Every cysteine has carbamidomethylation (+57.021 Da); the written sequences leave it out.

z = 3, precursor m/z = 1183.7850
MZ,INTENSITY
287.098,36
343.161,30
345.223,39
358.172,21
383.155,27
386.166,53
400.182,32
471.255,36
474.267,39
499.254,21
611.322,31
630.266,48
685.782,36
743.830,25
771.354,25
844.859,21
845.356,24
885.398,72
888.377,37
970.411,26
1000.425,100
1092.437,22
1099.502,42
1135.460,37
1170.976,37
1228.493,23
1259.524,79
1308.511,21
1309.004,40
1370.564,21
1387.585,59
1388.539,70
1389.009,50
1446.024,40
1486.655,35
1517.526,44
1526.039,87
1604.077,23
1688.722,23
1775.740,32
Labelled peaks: no assignments
First choice: no confident match
Observed mass: 3548.333 Da

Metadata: organism=Nasonia vitripennis. The sample was digested using trypsin. These spectra were measured on Q Exactive HF.